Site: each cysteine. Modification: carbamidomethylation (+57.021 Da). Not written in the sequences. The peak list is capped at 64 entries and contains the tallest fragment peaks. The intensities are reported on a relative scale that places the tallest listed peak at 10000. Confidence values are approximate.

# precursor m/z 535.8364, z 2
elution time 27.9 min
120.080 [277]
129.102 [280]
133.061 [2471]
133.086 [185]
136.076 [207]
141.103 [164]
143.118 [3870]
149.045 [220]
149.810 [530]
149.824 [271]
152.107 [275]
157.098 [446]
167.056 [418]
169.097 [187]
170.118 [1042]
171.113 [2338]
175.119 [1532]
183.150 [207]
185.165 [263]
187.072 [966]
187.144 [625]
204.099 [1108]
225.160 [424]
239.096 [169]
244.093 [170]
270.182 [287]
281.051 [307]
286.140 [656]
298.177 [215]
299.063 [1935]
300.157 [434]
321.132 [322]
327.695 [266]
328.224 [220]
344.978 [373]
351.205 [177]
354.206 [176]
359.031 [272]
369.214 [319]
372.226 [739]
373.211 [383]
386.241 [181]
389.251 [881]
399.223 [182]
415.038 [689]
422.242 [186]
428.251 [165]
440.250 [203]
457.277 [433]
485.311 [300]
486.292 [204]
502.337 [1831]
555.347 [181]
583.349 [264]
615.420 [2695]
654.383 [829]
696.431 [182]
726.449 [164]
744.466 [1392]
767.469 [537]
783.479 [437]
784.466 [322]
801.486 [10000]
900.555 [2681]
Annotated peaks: y1 +R at 175.119, y2 +K[hydroxyisobutyryl] at 389.251, y3 +I at 502.337, y4 +I at 615.420, y5 +E at 744.466, y6 +G at 801.486, y7 +V at 900.555, b2 +GL at 171.113, b3 +V at 270.182, y2-17 at 372.226, y3-17 at 485.311, y5-18 at 726.449, y6-18 at 783.479, y6-17 at 784.466, a2 at 143.118, internal-VG-28 at 129.102, internal-VG at 157.098, internal-GE at 187.072, internal-VGE at 286.140, internal-GEI at 300.157, internal-IK[hydroxyisobutyryl] at 328.224, internal-LVGE at 399.223
Proposed sequence: GLVGEIIK[hydroxyisobutyryl]R
Confidence: highly likely, 90%
Molecular formula: C48H87N13O14
Calculated mass: 1069.6495 Da
Precursor mass error: +8.1 ppm
Explained intensity: 64%
Bonds covered: 7 of 8
Measured neutral mass: 1069.658 Da
Order not shown by the fragments: G1-L2

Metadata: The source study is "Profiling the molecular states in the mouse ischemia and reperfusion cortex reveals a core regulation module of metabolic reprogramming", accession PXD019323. Species of origin: Mus musculus. Enzymatic digestion was performed using trypsin. Recorded with HCD fragmentation (instrument: Q Exactive Plus).